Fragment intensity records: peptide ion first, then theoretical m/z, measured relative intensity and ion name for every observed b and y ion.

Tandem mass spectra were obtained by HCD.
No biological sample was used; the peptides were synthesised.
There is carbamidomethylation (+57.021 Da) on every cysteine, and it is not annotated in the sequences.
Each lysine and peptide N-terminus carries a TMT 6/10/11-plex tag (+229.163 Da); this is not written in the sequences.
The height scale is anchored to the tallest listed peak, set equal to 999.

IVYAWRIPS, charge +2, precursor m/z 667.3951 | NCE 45
203.103 739 y2+
316.187 50 y3+
343.254 999 b1+
442.323 849 b2+
472.288 90 y4+
509.805 240 b6++
605.386 829 b3+
658.367 70 y5+
676.423 809 b4+
729.404 80 y6+
862.502 170 b5+
892.468 90 y7+
991.536 140 y8+

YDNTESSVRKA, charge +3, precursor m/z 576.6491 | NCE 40
393.234 240 b1+
395.261 120 y5++
438.777 999 y6++
447.313 579 y2+
503.298 100 y7++
508.260 729 b2+
553.822 90 y8++
610.843 689 y9++
622.303 410 b3+
641.317 150 b9++
668.357 280 y10++
723.351 360 b4+
852.394 440 b5+
939.426 130 b6+
1026.458 110 b7+

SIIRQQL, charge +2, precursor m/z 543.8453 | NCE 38
132.102 62 y1+
317.202 250 b1+
350.239 500 b4++
414.269 187 b5++
430.286 749 b2+
478.298 250 b6++
543.370 999 b3+
657.404 125 y5+
699.471 125 b4+
770.488 125 y6+

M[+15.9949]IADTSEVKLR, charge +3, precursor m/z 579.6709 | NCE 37
175.119 259 y1+
372.768 185 y4++
377.206 37 b1+
437.290 37 y5++
480.806 111 y6++
531.329 999 y7++
624.361 148 y9++
676.354 74 b4+
680.904 185 y10++
1061.652 37 y7+
1176.679 37 y8+
1247.716 37 y9+
1360.800 37 y10+

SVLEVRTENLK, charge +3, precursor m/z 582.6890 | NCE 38
317.202 100 b1+
376.276 350 y1+
416.271 140 b2+
457.287 80 b6++
489.360 120 y2+
495.301 30 y6++
529.355 230 b3+
544.835 999 y7++
572.332 100 b8++
603.403 170 y3+
629.354 30 b9++
658.397 599 b4+
665.898 60 y9++
685.896 40 b10++
715.432 90 y10++
732.445 80 y4+
757.466 80 b5+
833.493 150 y5+